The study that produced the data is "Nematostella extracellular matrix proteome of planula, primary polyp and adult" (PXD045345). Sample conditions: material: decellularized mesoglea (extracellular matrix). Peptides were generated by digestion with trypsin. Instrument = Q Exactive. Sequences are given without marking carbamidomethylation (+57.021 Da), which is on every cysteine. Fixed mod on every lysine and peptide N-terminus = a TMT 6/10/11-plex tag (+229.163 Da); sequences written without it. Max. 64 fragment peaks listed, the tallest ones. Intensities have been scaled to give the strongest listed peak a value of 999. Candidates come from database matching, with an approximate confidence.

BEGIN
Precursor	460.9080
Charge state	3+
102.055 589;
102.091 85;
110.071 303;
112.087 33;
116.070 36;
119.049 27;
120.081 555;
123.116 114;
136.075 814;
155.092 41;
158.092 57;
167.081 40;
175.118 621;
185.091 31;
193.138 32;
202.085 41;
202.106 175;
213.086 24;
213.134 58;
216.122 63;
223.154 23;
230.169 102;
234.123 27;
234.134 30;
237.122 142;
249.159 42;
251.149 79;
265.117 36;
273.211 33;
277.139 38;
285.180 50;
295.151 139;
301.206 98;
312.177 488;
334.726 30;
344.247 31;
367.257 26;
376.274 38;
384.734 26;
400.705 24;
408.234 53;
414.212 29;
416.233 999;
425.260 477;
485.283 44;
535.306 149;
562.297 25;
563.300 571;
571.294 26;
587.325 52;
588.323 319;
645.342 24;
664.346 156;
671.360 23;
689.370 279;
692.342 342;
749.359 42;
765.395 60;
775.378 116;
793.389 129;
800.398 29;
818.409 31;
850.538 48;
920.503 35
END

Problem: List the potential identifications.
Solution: ADFETYLHR (confident, 99%)

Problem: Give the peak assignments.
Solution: 102.06 E immonium | 110.07 H immonium | 112.09 R-NH3 immonium | 120.08 F immonium | 136.08 Y immonium | 158.09 y_1-NH3 | 175.12 y_1 | 213.13 y_3²⁺ | 223.15 internal-LH-CO | 230.17 whole tag | 237.12 internal-TY-CO | 251.15 internal-LH | 265.12 internal-TY | 273.21 a_1 | 295.15 y_2-NH3 | 301.21 b_1 | 312.18 y_2 | 400.71 y_6-H2O²⁺ | 408.23 y_3-NH3 | 414.21 internal-YLH | 416.23 b_2 | 425.26 y_3 | 535.31 a_3 | 563.30 b_3 | 571.29 y_4-NH3 | 588.32 y_4 | 664.35 a_4 | 671.36 y_5-H2O | 689.37 y_5 | 692.34 b_4 | 765.40 a_5 | 775.38 b_5-H2O | 793.39 b_5 | 800.40 y_6-H2O | 818.41 y_6

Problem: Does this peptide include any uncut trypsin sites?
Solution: There are none.